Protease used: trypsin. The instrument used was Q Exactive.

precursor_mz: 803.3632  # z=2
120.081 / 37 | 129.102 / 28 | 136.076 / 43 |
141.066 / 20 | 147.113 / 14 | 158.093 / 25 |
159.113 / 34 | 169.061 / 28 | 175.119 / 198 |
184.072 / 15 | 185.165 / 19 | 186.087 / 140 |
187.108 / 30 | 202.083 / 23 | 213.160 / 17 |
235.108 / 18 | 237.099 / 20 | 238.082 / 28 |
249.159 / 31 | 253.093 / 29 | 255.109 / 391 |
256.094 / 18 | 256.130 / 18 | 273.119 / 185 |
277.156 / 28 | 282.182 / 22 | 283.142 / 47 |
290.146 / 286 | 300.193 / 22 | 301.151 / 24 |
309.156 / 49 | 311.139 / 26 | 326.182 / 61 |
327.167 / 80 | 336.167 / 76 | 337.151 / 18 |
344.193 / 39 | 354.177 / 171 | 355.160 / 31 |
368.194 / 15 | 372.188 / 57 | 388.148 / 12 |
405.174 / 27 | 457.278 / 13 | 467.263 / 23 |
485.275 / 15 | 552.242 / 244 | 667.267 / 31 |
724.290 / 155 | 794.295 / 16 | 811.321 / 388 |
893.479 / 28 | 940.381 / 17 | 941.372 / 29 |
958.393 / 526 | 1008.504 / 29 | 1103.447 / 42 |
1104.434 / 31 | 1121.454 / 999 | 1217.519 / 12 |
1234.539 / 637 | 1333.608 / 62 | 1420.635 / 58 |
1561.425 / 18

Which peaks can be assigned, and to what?
y9 1121.454; y10 1234.539; y8 958.393; b3-H2O 255.109; y7 811.321; y2 290.146; y4 552.242; y1 175.119; b3 273.119; b4-H2O 354.177; y6 724.290; b2 186.087; y11 1333.608; y12 1420.635; b4 372.188; int(YF-CO) 283.142; Imm-Y 136.076; y9-H2O 1103.447; a4 344.193; Imm-F 120.081; int(SV-CO) 159.113; y5 667.267; y9-NH3 1104.434; b4-NH3 355.160; int(IY-CO) 249.159; int(SV) 187.108; y8-NH3 941.372; int(IY) 277.156; b2-NH3 169.061; y3 405.174; int(YF) 311.139; a2 158.093; int(NSV) 301.151; int(NS) 202.083; b5-H2O 467.263; int(SVI) 300.193; int(SVI-H2O) 282.182; int(VI-CO) 185.165; int(FS) 235.108; b3-NH3 256.094; y8-H2O 940.381; int(VI) 213.160; y7-NH3 794.295; b5 485.275; int(NS-H2O) 184.072; a5 457.278; y3-NH3 388.148; y10-NH3 1217.519

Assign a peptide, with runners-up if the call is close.
ANSVIYFSGDFDDR (prob. 0.99)

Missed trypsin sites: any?
The peptide contains none.

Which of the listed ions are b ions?
b2, b3, b4 and b5.

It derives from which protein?
Cyclic nucleotide-binding domain protein (FUT82_12820, A0A0B7H2L8, Treponema phagedenis), residues 9 to 22.